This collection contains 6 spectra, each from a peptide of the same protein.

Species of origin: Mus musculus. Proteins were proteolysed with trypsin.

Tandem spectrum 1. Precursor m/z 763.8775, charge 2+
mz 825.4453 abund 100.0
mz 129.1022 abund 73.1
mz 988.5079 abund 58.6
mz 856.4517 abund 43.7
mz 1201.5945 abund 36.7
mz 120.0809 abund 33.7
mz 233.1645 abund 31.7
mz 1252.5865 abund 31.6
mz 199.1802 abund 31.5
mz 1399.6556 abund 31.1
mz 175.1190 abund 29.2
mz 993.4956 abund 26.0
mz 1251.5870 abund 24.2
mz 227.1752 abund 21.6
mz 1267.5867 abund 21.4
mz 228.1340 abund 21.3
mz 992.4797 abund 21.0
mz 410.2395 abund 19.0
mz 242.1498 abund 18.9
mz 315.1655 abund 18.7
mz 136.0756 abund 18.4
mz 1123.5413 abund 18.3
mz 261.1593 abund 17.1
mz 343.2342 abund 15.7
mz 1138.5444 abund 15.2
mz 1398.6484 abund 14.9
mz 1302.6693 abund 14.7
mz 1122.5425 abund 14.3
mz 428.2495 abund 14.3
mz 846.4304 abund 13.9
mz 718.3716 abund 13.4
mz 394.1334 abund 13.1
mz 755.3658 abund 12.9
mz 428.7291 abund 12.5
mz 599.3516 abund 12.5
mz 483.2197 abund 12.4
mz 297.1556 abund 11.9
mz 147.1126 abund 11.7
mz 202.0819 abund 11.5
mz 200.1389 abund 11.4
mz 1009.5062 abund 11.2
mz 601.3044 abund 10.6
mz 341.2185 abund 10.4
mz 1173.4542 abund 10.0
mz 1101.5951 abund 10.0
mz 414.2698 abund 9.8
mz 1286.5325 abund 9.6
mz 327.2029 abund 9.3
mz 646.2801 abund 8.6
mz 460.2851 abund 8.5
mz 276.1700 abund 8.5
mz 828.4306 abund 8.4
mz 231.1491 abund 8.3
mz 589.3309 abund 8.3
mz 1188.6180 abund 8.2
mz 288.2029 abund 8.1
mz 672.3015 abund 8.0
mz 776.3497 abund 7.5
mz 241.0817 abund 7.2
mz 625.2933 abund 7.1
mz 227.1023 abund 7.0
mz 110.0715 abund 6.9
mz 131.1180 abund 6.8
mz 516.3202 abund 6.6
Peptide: KFEEFQEELTAR (confidence 99%)
Labelled peaks: 120.0809: immonium F; 1252.5865: y(10) M+1; 175.1190: y(1); 993.4956: y(8); 1251.5870: y(10); 1123.5413: y(9) M+1; 1398.6484: y(11); 1122.5425: y(9); 846.4304: y(7); 718.3716: y(6); 755.3658: prec-NH3²⁺; 460.2851: y(4); 276.1700: b(2); 828.4306: y(7)-H2O; 589.3309: y(5)

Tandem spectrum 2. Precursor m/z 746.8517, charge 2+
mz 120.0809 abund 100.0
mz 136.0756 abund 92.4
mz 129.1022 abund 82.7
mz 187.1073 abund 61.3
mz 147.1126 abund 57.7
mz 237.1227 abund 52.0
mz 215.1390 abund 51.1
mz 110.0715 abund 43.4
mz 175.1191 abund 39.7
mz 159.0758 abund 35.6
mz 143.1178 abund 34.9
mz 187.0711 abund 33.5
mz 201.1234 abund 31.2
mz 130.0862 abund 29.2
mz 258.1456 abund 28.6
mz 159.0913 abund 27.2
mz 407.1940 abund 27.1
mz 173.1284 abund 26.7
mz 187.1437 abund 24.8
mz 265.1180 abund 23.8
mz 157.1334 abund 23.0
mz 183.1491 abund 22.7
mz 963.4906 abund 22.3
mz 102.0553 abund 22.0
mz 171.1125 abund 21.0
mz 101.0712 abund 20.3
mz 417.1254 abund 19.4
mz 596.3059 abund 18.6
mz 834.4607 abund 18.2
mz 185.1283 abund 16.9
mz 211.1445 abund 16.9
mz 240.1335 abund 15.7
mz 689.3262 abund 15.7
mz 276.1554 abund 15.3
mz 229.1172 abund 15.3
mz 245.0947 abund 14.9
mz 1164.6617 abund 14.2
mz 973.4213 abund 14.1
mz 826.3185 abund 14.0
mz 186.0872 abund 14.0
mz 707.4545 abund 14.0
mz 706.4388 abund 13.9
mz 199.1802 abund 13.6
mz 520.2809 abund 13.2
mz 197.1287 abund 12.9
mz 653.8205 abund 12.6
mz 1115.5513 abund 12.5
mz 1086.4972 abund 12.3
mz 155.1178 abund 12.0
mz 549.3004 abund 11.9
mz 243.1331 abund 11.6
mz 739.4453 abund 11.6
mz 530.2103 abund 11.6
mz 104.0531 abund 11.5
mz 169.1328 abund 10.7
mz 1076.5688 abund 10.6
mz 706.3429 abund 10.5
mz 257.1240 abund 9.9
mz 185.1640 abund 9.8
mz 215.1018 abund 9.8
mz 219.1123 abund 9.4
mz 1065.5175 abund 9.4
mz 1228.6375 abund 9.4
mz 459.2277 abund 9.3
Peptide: DADDLEKWIMEK (confidence 99%)
Labelled peaks: 129.1022: y(1)-H2O; 147.1126: y(1); 159.0758: a(2); 187.0711: b(2); 130.0862: y(1)-NH3; 258.1456: y(2)-H2O; 159.0913: immonium W; 407.1940: y(3); 963.4906: y(7); 102.0553: immonium E; 417.1254: b(4); 596.3059: y(9)²⁺; 834.4607: y(6); 689.3262: y(11)²⁺; 276.1554: y(2); 973.4213: b(8); 520.2809: y(4); 653.8205: y(10)²⁺; 1086.4972: b(9); 530.2103: b(5); 104.0531: immonium M; 1076.5688: y(8)

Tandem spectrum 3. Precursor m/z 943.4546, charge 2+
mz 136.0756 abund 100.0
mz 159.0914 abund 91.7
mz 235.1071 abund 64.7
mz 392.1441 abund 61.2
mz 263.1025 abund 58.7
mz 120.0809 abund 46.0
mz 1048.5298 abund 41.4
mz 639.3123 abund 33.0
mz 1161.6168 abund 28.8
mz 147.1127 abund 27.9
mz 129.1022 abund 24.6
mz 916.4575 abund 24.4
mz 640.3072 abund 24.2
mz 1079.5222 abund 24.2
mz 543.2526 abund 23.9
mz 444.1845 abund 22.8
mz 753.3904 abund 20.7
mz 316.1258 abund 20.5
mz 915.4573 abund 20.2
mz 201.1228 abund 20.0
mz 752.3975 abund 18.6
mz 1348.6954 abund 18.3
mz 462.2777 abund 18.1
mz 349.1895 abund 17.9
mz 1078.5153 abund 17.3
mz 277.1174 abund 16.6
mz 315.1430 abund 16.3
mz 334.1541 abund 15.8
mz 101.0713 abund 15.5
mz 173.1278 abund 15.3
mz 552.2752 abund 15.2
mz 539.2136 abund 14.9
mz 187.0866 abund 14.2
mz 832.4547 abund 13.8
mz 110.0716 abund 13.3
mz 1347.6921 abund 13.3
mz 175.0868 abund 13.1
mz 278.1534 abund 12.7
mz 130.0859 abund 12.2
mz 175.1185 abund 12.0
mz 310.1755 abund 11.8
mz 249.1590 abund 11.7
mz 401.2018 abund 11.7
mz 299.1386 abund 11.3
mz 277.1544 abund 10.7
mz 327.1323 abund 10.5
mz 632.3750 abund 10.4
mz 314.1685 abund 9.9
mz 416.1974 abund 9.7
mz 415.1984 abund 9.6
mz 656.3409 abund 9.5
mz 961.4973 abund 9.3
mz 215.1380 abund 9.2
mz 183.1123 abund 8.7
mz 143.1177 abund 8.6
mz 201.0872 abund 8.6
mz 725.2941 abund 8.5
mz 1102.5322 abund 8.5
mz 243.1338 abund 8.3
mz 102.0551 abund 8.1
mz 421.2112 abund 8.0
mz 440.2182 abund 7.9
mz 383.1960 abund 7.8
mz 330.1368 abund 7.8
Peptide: DFEFWLSEAEGLLAMK (confidence 99%)
Labelled peaks: 159.0914: immonium W; 235.1071: a(2); 392.1441: b(3); 263.1025: b(2); 120.0809: immonium F; 1048.5298: y(10); 1161.6168: y(11); 147.1127: y(1); 129.1022: y(1)-H2O; 201.1228: internal LS; 1348.6954: y(12) M+1; 462.2777: y(4); 349.1895: y(3); 277.1174: internal FE; 334.1541: internal FW; 173.1278: internal LS-CO; 539.2136: b(4); 832.4547: y(8); 1347.6921: y(12); 278.1534: y(2); 130.0859: y(1)-NH3; 401.2018: internal LSEA; 632.3750: y(6); 961.4973: y(9); 183.1123: internal LS-H2O; 201.0872: internal EA; 725.2941: b(5); 102.0551: immonium E
Further peaks fit a co-eluting peptide: GAWEVISIEALTSDYLYYISNQYK, 3+, precursor 942.80. Ions: 310.1755: y(2); 315.1430: b(3); 444.1845: b(4); 543.2526: b(5); 552.2752: y(4); 639.3123: y(5); 656.3409: b(6); 752.3975: y(6); 915.4573: y(7); 1078.5153: y(8)

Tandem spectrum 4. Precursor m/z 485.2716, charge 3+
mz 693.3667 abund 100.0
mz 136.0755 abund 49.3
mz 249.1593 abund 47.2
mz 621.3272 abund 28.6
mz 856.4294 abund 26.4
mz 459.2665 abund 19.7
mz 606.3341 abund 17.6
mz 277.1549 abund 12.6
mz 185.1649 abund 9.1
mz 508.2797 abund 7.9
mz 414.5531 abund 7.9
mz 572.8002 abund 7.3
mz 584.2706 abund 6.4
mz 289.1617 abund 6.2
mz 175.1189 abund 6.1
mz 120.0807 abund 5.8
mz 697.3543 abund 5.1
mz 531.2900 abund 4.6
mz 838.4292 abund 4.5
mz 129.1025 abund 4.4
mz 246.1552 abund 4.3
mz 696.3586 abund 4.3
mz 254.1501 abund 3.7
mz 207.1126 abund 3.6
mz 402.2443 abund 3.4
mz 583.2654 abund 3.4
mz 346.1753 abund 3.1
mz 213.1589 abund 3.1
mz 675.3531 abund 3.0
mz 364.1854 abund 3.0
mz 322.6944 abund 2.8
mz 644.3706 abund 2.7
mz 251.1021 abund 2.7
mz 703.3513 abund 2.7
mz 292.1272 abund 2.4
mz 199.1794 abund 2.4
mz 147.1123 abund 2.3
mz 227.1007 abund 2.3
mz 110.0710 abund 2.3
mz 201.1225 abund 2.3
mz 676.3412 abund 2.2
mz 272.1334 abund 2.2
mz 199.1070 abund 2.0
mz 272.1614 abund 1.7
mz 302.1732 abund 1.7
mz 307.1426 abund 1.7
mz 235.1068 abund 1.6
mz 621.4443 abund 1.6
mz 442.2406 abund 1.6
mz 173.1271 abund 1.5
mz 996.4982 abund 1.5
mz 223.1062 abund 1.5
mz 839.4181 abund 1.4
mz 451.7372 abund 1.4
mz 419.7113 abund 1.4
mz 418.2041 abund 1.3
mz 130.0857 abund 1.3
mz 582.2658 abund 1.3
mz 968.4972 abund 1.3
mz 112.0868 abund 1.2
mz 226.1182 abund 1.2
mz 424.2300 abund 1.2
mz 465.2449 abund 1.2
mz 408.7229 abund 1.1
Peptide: VLPELEEIREAR (confidence 99%)
Labelled peaks: 621.3272: y(10)²⁺; 185.1649: a(2); 508.2797: y(8)²⁺; 414.5531: y(10)³⁺; 572.8002: y(9)²⁺; 175.1189: y(1); 246.1552: y(2); 213.1589: b(2); 322.6944: y(5)²⁺; 451.7372: y(7)²⁺; 112.0868: immonium R-NH3

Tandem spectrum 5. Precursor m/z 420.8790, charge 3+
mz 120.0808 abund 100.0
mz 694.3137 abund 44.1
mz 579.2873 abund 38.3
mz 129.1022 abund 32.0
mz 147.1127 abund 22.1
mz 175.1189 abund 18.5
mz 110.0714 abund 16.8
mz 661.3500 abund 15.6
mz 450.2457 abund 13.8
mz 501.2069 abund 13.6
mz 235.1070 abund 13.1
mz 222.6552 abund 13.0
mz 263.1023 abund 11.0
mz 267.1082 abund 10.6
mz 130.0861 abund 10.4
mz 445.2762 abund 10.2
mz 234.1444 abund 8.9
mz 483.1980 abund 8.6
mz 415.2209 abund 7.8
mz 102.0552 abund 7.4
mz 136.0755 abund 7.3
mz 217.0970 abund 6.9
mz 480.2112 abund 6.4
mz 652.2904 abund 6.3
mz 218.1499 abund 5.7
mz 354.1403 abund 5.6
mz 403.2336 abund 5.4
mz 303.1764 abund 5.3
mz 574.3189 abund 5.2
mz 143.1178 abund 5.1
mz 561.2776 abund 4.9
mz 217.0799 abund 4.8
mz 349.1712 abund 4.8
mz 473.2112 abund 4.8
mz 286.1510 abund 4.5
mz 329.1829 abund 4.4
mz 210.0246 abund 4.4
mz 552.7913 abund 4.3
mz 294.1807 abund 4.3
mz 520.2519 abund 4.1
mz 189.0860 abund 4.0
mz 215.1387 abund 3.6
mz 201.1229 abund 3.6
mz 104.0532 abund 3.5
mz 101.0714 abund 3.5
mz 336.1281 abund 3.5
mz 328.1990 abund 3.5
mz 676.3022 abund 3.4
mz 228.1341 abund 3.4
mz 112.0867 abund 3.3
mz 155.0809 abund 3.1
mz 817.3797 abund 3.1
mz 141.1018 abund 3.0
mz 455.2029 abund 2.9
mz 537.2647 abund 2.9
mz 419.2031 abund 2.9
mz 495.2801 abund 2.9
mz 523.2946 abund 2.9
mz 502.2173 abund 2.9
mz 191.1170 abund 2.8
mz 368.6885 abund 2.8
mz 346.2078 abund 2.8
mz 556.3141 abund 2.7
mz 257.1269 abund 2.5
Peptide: HESFVSEVQAK (confidence 99%)
Labelled peaks: 120.0808: immonium F; 129.1022: y(1)-H2O; 147.1127: y(1); 110.0714: immonium H; 661.3500: y(6); 501.2069: b(4); 235.1070: internal SF; 267.1082: b(2); 130.0861: y(1)-NH3; 445.2762: y(4); 483.1980: b(4)-H2O; 415.2209: internal VSEV; 102.0552: immonium E; 217.0970: internal SF-H2O; 218.1499: y(2); 354.1403: b(3); 574.3189: y(5); 217.0799: internal ES; 473.2112: a(4); 329.1829: y(3)-NH3; 189.0860: internal ES-CO; 201.1229: y(2)-NH3; 101.0714: immonium Q; 336.1281: b(3)-H2O; 328.1990: y(3)-H2O; 228.1341: internal VQ; 346.2078: y(3)

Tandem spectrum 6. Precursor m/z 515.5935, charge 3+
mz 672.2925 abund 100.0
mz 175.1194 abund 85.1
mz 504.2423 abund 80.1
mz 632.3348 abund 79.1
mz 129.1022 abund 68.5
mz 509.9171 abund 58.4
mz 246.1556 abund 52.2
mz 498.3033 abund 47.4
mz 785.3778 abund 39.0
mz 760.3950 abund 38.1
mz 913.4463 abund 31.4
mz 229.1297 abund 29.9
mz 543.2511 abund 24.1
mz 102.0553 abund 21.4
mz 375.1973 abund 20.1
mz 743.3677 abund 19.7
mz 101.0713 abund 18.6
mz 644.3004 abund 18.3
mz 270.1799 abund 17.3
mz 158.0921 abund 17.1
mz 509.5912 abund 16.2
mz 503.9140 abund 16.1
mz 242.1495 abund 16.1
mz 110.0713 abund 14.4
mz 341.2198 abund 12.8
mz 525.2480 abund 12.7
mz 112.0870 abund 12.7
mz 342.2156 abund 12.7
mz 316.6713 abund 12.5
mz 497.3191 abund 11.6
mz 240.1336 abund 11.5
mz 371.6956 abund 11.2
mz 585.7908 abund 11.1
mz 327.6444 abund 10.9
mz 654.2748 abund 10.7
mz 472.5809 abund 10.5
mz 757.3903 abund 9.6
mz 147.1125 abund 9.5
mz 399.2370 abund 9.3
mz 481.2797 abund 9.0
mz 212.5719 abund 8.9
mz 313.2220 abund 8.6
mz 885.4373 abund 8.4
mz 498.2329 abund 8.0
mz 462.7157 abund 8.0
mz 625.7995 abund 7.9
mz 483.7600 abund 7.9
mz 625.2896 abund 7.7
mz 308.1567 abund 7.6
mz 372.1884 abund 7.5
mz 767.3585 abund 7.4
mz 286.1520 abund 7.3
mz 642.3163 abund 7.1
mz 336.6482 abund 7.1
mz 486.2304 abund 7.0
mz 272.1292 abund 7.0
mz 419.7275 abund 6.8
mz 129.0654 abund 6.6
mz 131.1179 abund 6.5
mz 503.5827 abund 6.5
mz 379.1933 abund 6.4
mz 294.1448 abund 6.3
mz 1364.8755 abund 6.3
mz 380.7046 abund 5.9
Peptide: EREQELQKEEAR (confidence 99%)
Labelled peaks: 672.2925: b(5); 175.1194: y(1); 504.2423: y(4); 632.3348: y(5); 509.9171: prec-NH3³⁺; 246.1556: y(2); 785.3778: b(6); 760.3950: y(6); 913.4463: b(7); 229.1297: y(2)-NH3; 543.2511: b(4); 102.0553: a(1); 375.1973: y(3); 743.3677: y(6)-NH3; 101.0713: immonium Q; 644.3004: a(5); 158.0921: y(1)-NH3; 509.5912: prec-H2O³⁺; 242.1495: internal LQ; 525.2480: b(4)-H2O; 112.0870: immonium R-NH3; 316.6713: y(5)²⁺; 371.6956: y(6)-H2O²⁺; 585.7908: b(9)²⁺; 327.6444: b(5)-H2O²⁺; 654.2748: b(5)-H2O; 472.5809: y(11)³⁺; 885.4373: a(7); 308.1567: y(5)-NH3²⁺; 372.1884: y(6)-NH3²⁺; 767.3585: b(6)-H2O; 286.1520: b(2); 336.6482: b(5)²⁺; 486.2304: y(4)-H2O; 272.1292: b(4)²⁺; 380.7046: y(6)²⁺

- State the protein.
  Spectrin alpha chain, erythrocytic 1 (Spta1, P08032).